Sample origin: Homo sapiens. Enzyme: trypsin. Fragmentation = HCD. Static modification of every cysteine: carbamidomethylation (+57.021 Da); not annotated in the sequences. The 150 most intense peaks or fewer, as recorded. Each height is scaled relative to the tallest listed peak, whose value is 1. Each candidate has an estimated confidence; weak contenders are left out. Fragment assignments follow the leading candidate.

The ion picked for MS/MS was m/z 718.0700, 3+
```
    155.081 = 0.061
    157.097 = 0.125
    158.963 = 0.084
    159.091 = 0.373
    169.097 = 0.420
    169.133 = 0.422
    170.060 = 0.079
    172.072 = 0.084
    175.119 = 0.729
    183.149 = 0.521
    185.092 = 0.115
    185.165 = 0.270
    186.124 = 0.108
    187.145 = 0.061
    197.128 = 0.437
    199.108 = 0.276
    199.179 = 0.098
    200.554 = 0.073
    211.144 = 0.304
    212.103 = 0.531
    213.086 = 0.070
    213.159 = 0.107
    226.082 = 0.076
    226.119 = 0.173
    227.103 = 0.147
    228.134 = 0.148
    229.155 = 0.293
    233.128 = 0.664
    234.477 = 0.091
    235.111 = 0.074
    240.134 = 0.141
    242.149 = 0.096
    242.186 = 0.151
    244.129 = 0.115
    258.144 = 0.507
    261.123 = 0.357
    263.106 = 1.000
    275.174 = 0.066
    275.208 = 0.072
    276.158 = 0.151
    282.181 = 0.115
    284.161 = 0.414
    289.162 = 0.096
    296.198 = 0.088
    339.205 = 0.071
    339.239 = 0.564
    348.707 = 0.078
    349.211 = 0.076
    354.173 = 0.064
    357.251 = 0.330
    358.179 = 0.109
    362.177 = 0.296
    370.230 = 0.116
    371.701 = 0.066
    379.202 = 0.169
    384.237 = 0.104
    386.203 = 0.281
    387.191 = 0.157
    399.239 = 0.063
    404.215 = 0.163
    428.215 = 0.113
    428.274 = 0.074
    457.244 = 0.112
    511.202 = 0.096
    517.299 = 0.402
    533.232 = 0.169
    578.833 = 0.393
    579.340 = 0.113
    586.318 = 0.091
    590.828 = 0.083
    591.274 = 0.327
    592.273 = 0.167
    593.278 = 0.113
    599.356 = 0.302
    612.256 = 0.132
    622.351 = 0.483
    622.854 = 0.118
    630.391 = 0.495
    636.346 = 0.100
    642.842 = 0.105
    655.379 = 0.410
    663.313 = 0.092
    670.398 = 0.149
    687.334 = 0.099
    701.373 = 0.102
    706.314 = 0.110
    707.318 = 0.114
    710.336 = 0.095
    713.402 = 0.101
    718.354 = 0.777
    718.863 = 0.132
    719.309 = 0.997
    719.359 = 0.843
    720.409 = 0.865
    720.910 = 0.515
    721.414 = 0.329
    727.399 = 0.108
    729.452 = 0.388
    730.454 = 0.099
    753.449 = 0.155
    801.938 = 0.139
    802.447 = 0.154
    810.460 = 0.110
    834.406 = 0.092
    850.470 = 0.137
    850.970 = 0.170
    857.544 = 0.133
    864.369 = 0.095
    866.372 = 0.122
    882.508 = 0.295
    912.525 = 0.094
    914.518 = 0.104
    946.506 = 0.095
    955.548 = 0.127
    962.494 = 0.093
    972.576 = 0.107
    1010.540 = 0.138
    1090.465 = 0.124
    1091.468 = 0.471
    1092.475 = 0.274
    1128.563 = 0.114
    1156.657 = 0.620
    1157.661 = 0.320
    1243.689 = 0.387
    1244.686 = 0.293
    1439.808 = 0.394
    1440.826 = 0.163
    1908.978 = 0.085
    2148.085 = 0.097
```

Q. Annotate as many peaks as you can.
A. 212.103 is b2+, 258.144 is y2-H2O+, 276.158 is y2+, 284.161 is PVS internal, 339.239 is PLK internal, 358.179 is PYP internal, 386.203 is y3-H2O+, 387.191 is y3-NH3+, 404.215 is y3+, 428.215 is PSDK internal, 457.244 is PYPV internal, 517.299 is y4+, 578.833 is y10++, 579.340 is y10++ M+1, 590.828 is b11++, 599.356 is PLKPY internal, 622.351 is y11++, 622.854 is y11++ M+1, 630.391 is y5+, 713.402 is b6+, 720.409 is y13++, 720.910 is y13++ M+1, 721.414 is y13++ M+2, 729.452 is y6+, 730.454 is y6+ M+1, 801.938 is y14++, 802.447 is y14++ M+1, 810.460 is b7+, 850.470 is y15++, 850.970 is y15++ M+1, 857.544 is y7+, 914.518 is y16++, 955.548 is y8-NH3+, 972.576 is y8+, 1156.657 is y10+, 1157.661 is y10+ M+1, 1243.689 is y11+, 1244.686 is y11+ M+1, 1439.808 is y13+

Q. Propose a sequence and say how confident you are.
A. (+43.01)-APLKPYPVSPSDKVLIQEK (0.99)